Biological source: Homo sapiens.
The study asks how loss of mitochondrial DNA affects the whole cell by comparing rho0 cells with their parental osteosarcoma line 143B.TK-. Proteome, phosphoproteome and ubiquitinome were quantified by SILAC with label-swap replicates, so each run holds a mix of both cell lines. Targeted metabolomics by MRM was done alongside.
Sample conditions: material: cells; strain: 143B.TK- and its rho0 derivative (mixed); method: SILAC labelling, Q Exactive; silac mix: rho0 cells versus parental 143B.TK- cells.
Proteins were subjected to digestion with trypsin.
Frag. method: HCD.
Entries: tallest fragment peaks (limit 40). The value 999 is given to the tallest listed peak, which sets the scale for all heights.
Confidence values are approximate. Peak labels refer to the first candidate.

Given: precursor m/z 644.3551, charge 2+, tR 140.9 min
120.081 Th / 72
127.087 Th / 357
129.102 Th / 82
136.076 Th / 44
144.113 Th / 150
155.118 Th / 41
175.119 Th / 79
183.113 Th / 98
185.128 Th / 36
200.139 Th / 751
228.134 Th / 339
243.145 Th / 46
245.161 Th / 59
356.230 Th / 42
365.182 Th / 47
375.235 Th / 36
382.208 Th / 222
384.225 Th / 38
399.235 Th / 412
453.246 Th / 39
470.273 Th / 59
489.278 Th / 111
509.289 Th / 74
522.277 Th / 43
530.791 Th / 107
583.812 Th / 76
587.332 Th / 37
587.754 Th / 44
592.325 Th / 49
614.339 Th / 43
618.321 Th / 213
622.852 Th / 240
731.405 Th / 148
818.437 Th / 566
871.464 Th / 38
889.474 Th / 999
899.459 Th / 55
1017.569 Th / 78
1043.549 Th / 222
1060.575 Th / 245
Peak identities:
y8 889.47
a2 200.14
y7 818.44
b3 399.24
b2 228.13
y9 1060.58
b3-NH3 382.21
y9-NH3 1043.55
y5 618.32
y6 731.41
y4 489.28
y9²⁺ 530.79
y1 175.12
b4 470.27
internal-K[Carbamyl]A 243.15
y9-NH3²⁺ 522.28
internal-LK[Carbamyl]A 356.23
b4-NH3 453.25
y8-H2O 871.46
y10²⁺ 587.33
y3 375.24
Putative peptide: NLK[Carbamyl]ASLENSLR, likely, 80% or [Carbamyl]-NLKASLENSLR, unlikely, 15%
Species: Homo sapiens; Neutral mass: 1286.696 Da